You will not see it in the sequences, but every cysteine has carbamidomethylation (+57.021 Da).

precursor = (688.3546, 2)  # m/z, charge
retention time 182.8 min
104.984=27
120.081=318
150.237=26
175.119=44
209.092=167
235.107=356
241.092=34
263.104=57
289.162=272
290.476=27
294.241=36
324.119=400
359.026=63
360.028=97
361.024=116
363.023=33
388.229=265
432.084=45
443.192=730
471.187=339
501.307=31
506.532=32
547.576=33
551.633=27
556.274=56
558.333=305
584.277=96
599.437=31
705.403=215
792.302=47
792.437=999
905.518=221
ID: [Gln->pyro-Glu]-QPDFISFGLVGGR
Confidence: very high
Calculated monoisotopic mass: 1374.6932 Da; Error: +1.1 ppm; Protein match: Basement membrane-specific heparan sulfate proteoglycan core protein (HSPG2, P98160); Protein positions: 3720-3732; Organism: Homo sapiens; Residues the ladder does not order: Q1-P2, G8-L9
Peak assignments: 120.08 -> Imm-F; 175.12 -> y1; 209.09 -> b2; 235.11 -> int(SF); 263.10 -> int(DF); 289.16 -> y3; 324.12 -> b3; 388.23 -> y4; 443.19 -> a4; 471.19 -> b4; 556.27 -> a5; 558.33 -> y6; 584.28 -> b5; 705.40 -> y7; 792.44 -> y8; 905.52 -> y9

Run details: Origin (species): Homo sapiens. Sample details: strain: OVCAR433; material: exosomes from cell culture; health: epithelial ovarian cancer; method: Q Exactive LC-MS/MS. Proteolytic enzyme: trypsin. The experiment used HCD for fragmentation.